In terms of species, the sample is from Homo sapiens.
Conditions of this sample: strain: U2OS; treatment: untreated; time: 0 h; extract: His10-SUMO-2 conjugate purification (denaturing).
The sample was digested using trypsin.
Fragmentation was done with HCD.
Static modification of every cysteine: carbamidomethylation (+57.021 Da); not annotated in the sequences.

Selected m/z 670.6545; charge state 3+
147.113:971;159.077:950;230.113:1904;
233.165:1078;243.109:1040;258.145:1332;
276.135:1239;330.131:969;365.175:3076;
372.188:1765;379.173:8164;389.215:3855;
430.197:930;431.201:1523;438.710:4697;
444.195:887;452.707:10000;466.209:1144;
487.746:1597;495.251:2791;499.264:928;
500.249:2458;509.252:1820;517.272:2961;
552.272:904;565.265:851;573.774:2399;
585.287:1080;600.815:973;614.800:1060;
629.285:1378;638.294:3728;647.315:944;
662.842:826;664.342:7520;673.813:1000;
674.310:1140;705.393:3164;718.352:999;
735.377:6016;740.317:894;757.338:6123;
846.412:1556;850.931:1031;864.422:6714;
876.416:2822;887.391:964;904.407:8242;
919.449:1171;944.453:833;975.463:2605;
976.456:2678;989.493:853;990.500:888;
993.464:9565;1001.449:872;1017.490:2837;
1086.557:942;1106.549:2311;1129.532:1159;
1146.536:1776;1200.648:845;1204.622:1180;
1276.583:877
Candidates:
1. (carb)-EHRYQFLEEAFQNQK: low, 50%
2. (carb)-EHRYQFIEEAFQNQK: low, 50%
Neutral mass: 2008.942 Da
Annotation (first sequence): 147.113 [y1], 243.109 [internal QN], 258.145 [y2-17], 276.135 [internal QF], 330.131 [internal EEA], 372.188 [y3-17], 379.173 [b5(2+)], 389.215 [y3], 444.195 [b6-17(2+)], 452.707 [b6(2+)], 466.209 [b3], 499.264 [y4-18], 500.249 [y4-17], 509.252 [b7(2+)], 517.272 [y4], 565.265 [b8-17(2+)], 573.774 [b8(2+)], 585.287 [internal HRYQ], 629.285 [b4], 638.294 [b9(2+)], 647.315 [y5-17], 664.342 [y5], 673.813 [b10(2+)], 674.310 [b10(2+) M+1], 718.352 [y6-17], 735.377 [y6], 740.317 [b5-17], 757.338 [b5], 846.412 [y7-18], 850.931 [y13(2+)], 864.422 [y7], 876.416 [a6], 887.391 [b6-17], 904.407 [b6], 919.449 [y14(2+)], 975.463 [y8-18], 989.493 [a7], 990.500 [a7 M+1], 993.464 [y8], 1017.490 [b7], 1106.549 [y9], 1146.536 [b8]